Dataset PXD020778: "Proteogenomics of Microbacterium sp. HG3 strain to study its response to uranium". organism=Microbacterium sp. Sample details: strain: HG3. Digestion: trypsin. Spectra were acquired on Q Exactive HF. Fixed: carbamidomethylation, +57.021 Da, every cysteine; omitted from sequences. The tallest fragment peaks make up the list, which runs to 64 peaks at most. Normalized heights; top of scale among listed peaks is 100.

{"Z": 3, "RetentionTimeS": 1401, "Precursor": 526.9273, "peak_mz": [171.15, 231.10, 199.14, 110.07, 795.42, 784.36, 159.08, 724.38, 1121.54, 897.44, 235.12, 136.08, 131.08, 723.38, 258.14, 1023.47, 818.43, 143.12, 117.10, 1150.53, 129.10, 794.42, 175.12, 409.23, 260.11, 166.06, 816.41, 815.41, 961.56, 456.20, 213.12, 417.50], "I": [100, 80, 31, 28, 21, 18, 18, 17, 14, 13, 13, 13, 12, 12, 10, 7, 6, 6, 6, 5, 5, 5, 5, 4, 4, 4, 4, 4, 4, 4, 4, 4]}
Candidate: VVVCSHLGRPDGAPD
ID confidence: 0.80
Peak assignments:
* 231.10 = y2
* 784.36 = y8
* 897.44 = y9
* 1121.54 = y11
* 199.14 = b2
* 795.42 = b7
* 723.38 = b14²⁺
* 171.15 = a2
* 260.11 = int VC
* 110.07 = Imm-H